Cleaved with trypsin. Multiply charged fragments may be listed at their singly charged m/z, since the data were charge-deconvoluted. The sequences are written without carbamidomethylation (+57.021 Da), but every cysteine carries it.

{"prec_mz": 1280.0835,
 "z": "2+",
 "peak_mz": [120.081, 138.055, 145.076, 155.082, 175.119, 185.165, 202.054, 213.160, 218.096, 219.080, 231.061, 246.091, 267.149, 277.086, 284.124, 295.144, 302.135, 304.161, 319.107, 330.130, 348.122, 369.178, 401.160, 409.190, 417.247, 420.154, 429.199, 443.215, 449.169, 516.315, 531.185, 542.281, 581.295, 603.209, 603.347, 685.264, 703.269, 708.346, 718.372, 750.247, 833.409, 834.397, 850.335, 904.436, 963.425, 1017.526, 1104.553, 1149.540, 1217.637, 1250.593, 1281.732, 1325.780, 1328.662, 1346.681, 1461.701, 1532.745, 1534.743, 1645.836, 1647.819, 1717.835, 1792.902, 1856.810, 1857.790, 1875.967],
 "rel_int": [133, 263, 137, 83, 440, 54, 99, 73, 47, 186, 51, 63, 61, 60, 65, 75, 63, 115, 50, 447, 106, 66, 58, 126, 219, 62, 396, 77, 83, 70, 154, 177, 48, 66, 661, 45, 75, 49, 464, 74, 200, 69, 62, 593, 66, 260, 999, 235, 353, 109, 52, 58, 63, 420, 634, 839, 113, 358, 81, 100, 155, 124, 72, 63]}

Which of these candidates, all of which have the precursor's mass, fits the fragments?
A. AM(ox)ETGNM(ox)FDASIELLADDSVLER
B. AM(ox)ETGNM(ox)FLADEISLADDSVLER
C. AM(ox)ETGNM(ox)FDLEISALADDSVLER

B, i.e. AM(ox)ETGNM(ox)FLADEISLADDSVLER. Matched b and y ions per candidate: 14 for A, 19 for B and 14 for C.

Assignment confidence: 0.99
Fragment matches:
ion	m/z
y1	175.12
y2	304.16
y3	417.25
y4	516.32
y5	603.35
y6	718.37
y7	833.41
y8	904.44
y9	1017.53
y10	1104.55
y11	1217.64
y12	1346.68
y13	1461.70
y14	1532.75
y15	1645.84
y16	1792.90
b2	219.08
b3	348.12
b4	449.17
y12-H2O	1328.66
b2-CH4SO	155.08
b3-CH4SO	284.12
b6-NH3	603.21
b7-CH4SO	703.27
b7-NH3	750.25
b8-CH4SO	850.34
b9-CH4SO	963.43
int. VL-CO	185.17
int. VL	213.16
int. DD	231.06
int. M(ox)E	277.09
int. DSV	302.14
int. GNM(ox)	319.11
int. TGNM(ox)	420.15
int. LADE	429.20
immonium F	120.08